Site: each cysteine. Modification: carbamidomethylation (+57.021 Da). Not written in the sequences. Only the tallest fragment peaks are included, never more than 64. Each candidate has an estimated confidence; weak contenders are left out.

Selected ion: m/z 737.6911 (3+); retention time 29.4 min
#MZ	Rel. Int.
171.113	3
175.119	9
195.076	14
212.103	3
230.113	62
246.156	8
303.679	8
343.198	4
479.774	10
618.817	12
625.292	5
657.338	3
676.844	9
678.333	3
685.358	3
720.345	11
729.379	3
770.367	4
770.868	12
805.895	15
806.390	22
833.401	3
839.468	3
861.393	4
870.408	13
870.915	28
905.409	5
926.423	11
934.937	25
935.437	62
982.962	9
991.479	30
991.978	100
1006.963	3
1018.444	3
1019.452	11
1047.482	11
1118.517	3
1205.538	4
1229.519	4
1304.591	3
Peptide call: TQIEEATSDYDREKLQER
How sure: 0.90
Formula: C91H147N27O37; Monoisotopic mass: 2210.0451 Da; Mass error: +2.9 ppm; Explained intensity: 42%; Bonds covered: 8 of 17; Order taken from the database: T1-Q2, T7-D9, Y10-D11, R12-E17
Fragment matches:
230.11 b2
991.48 y16^2
934.94 y15^2
806.39 y13^2 isotope
805.90 y13^2
870.41 y14^2
618.82 y9^2
926.42 y15-NH3^2
479.77 y7^2
982.96 y16-NH3^2
175.12 y1
770.37 y12^2
343.20 b3
861.39 y14-H2O^2
212.10 b2-H2O

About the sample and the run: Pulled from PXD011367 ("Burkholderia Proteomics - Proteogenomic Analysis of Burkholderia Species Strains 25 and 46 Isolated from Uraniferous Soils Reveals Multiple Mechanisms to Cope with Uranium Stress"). The sample was sourced from Burkholderia sp. H5.7(2011). Recorded for this sample: strain: SRS-46; genome: SAMN08567954; material: cells; treatment: uranyl nitrate; dose: 1000 µM uranium; time: 1 day; medium: 4 M medium with 0.04% yeast extract. Proteolytic enzyme: trypsin. Which instrument? Q Exactive.